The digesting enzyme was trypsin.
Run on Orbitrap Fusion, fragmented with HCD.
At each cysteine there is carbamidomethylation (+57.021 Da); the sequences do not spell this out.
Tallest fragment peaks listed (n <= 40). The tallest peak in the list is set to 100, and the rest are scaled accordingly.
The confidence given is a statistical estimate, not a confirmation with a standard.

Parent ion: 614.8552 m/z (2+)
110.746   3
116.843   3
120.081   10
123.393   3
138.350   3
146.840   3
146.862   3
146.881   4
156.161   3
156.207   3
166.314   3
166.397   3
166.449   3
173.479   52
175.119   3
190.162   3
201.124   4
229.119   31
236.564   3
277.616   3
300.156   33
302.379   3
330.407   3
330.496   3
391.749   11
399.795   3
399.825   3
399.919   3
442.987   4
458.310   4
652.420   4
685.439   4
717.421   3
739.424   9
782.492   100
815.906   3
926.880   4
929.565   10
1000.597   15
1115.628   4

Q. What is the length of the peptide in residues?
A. The peptide is 11 residues long.

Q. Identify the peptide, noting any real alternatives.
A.
- LDAFPNIAVLR, probability 99%

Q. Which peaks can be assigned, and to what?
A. 120.081 (imm. F), 175.119 (y1), 201.124 (a2), 229.119 (b2), 300.156 (b3), 391.749 (y7^2), 458.310 (y4), 685.439 (y6), 782.492 (y7), 929.565 (y8), 1000.597 (y9), 1115.628 (y10)

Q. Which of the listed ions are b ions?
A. b2 and b3.

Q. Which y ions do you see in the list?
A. y1, y4, y6, y7, y8, y9 and y10.

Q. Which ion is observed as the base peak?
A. At m/z 782.492: y7, corresponding to the last 7 residues (PNIAVLR), charge 1+.